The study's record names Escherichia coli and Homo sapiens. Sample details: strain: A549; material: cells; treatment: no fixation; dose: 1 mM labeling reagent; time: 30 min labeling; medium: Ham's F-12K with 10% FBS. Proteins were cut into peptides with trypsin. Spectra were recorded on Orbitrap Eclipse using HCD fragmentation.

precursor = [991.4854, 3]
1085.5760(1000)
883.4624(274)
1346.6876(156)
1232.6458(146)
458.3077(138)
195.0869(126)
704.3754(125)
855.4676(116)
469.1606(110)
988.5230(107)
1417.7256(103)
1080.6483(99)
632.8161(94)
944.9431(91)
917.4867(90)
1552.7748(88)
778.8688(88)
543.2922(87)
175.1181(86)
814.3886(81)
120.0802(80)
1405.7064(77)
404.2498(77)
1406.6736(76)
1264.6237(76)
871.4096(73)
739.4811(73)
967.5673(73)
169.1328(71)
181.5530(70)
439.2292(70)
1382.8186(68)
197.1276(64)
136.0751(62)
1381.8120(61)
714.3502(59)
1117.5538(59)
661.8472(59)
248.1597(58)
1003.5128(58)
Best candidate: HNC(+57.02)PK(+56.03)PVLNFYEANFPANVMDVIAR (40%)
Annotated peaks:
175.1181: y1 +R
458.3077: y4 +VIA
704.3754: y6 +MD
917.4867: y8 +NV
988.5230: y9 +A
1085.5760: y10 +P
543.2922: y10(2+)
1232.6458: y11 +F
1346.6876: y12 +N
1417.7256: y13 +A
169.1328: int(PV-CO)
197.1276: int(PV)
120.0802: immonium F
136.0751: immonium Y